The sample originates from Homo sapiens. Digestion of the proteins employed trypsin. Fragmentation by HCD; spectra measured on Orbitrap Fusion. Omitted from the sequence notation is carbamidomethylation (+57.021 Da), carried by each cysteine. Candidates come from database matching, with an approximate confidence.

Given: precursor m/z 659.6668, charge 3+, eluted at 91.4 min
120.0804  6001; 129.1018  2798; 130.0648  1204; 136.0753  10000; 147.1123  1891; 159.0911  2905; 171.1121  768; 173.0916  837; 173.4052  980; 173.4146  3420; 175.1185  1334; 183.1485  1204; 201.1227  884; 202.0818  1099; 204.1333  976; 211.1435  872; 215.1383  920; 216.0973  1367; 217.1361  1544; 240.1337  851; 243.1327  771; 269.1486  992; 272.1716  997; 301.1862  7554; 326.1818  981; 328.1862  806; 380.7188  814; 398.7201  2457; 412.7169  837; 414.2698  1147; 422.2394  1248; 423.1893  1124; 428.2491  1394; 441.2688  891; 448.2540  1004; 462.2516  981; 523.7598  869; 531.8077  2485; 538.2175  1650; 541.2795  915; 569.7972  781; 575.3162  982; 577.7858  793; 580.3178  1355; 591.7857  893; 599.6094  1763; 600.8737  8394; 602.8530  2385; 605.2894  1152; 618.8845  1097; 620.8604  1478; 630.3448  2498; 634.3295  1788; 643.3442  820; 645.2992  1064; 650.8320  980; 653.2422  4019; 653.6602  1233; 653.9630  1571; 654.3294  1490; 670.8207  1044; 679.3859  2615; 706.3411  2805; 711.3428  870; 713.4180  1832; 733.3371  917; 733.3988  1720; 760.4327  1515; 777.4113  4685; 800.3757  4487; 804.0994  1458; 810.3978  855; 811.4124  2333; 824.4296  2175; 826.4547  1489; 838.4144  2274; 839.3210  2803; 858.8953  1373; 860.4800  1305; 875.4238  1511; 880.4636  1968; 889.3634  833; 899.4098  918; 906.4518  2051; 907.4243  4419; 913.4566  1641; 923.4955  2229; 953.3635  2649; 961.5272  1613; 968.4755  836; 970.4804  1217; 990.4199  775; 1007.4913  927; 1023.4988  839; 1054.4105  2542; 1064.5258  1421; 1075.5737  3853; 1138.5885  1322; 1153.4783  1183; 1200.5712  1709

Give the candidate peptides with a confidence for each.
KDLEEAGGLGTEFSELPGK (99%)

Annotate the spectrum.
120.0804 -> Imm-F, 129.1018 -> y1-H2O+, 147.1123 -> y1+, 204.1333 -> y2+, 301.1862 -> y3+, 414.2698 -> y4+, 523.7598 -> y10-H2O++, 591.7857 -> b12-H2O++, 630.3448 -> y6+, 653.6602 -> precursor-H2O+++, 777.4113 -> y7+, 800.3757 -> b8+, 906.4518 -> y8+, 907.4243 -> b18-NH3++, 913.4566 -> b9+, 970.4804 -> b10+, 1064.5258 -> y10+, 1200.5712 -> b12+
Another precursor seems to contribute: YPIEHGIITNWDDM[Oxidation]EK, 3+, precursor 659.64. Ions: 423.1893 -> y3+, 538.2175 -> y4+, 653.2422 -> y5+, 839.3210 -> y6+, 923.4955 -> b8+, 953.3635 -> y7+, 1054.4105 -> y8+, 1138.5885 -> b10+